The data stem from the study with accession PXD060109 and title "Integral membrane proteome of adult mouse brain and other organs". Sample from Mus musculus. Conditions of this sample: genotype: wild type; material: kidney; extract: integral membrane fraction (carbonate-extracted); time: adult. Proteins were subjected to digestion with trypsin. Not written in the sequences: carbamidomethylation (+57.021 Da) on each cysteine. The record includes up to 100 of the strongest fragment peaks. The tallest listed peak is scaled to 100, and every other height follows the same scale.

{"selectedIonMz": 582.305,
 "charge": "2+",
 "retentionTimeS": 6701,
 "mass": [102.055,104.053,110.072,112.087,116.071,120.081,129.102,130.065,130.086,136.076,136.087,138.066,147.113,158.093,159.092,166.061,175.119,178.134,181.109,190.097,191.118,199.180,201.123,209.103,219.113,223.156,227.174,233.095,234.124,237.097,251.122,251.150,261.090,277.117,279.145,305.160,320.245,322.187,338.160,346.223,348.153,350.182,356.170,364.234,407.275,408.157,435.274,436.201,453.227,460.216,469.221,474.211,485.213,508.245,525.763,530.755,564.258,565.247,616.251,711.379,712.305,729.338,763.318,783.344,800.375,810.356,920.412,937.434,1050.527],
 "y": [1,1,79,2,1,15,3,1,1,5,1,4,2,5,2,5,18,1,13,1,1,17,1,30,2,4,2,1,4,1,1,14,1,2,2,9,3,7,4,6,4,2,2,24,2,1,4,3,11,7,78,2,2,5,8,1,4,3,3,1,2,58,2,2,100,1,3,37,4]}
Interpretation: ILHAFEMFR, probability 99%
Elemental formula: C55H82N14O12S | Calculated monoisotopic mass: 1162.5957 Da | Intensity explained: 91% | Neutral mass: 1162.595 Da | Residues whose order the peaks leave open: F5-E6
Assigned peaks:
- 800.375: y6
- 110.072: immonium H
- 469.221: y7++
- 729.338: y5
- 937.434: y7
- 209.103: int HA
- 364.234: b3
- 175.119: y1
- 199.180: a2
- 120.081: immonium F
- 251.150: int LH
- 181.109: int HA-CO
- 453.227: y3
- 305.160: y2-NH3
- 525.763: y8++
- 322.187: y2
- 460.216: y7-H2O++
- 346.223: b3-H2O
- 158.093: y1-NH3
- 564.258: y4-H2O
- 348.153: int AFE
- 223.156: int LH-CO
- 435.274: b4
- 1050.527: y8
- 436.201: y3-NH3
- 920.412: y7-NH3
- 565.247: y4-NH3
- 227.174: b2
- 485.213: int HAFE
- 356.170: y5-H2O++
- 783.344: y6-NH3
- 277.117: int FE
- 112.087: immonium R-NH3
- 219.113: int AF
- 712.305: y5-NH3
- 407.275: a4
- 408.157: int FEM
- 261.090: int EM
- 104.053: immonium M
- 191.118: int AF-CO
- 102.055: immonium E
- 711.379: b6
- 233.095: int EM-CO